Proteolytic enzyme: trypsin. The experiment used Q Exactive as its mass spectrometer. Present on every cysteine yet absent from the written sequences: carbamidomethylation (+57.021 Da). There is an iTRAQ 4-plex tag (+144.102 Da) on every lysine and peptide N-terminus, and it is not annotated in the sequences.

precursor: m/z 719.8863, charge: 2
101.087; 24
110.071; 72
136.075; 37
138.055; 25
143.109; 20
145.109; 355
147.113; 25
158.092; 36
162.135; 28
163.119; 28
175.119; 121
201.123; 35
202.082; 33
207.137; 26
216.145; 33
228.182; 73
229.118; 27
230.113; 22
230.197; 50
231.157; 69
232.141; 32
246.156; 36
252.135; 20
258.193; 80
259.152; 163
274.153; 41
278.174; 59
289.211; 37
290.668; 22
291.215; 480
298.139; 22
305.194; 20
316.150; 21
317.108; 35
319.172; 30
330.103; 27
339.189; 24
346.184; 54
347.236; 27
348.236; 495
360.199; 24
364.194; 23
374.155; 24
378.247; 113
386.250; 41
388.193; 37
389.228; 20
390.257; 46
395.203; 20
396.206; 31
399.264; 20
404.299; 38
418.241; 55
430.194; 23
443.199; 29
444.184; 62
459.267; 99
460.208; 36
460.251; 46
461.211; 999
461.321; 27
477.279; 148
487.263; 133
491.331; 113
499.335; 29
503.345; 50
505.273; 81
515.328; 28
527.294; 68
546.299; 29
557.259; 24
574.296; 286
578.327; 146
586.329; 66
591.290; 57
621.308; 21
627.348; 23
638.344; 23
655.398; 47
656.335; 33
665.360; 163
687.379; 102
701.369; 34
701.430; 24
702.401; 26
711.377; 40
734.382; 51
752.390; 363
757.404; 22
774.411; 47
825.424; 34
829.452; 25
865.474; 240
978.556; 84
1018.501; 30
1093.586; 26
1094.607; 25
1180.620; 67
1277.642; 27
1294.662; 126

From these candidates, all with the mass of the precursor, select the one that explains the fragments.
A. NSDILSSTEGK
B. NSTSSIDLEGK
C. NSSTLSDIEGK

A; NSDILSSTEGK. Count the b and y ions that match: 16 for A, 9 for B and 8 for C.

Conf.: firm
Annotated peaks:
145.109 whole tag
201.123 int. LS
229.118 int. DI
231.157 a1
259.152 b1
291.215 y1
298.139 int. SDI-H2O
316.150 int. SDI
346.184 b2
348.236 y2
443.199 b3-H2O
444.184 b3-NH3
459.267 y3-H2O
460.251 y3-NH3
461.211 b3
477.279 y3
546.299 a4
574.296 b4
578.327 y4
665.360 y5
687.379 b5
711.377 p-NH3++
734.382 y6-H2O
752.390 y6
774.411 b6
865.474 y7
978.556 y8
1093.586 y9
1180.620 y10